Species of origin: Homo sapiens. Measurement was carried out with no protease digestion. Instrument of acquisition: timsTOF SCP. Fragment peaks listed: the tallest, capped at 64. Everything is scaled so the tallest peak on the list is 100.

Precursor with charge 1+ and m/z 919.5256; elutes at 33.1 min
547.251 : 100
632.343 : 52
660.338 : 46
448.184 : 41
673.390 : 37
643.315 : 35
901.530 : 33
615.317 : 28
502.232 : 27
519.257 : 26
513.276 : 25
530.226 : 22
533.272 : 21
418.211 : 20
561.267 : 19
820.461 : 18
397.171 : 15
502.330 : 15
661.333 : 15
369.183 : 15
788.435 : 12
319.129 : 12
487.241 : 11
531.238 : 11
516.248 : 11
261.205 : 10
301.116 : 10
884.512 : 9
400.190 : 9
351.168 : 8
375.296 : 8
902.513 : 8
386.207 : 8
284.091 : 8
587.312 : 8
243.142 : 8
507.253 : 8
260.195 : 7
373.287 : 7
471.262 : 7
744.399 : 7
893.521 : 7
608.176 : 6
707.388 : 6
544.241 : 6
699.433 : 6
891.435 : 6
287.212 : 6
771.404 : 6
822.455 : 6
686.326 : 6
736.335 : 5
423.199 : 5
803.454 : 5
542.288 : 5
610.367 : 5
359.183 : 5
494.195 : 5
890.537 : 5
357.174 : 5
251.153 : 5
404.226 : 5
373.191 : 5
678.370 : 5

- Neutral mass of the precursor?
  A neutral mass of 918.518 Da follows from (m/z − 1.00728) × 1.

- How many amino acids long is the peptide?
  Peptide length = 8 residues.

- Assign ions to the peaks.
  y2: 260.195
int. GNE: 301.116
int. NEI: 357.174
y3: 373.287
b4: 418.211
int. FGNE: 448.184
y4: 502.330
a5: 519.257
b5-NH3: 530.226
b5-NH3 iso1: 531.238
b5: 547.251
a6: 632.343
b6-NH3: 643.315
b6: 660.338
b6 iso1: 661.333
y6: 673.390
b7-NH3: 771.404
b7: 788.435
y7: 820.461
prec-H2O: 901.530
prec-NH3: 902.513

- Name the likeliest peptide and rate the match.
  VFGNEIKL
ID confidence: confident

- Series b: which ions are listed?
  b4, b5, b6 and b7.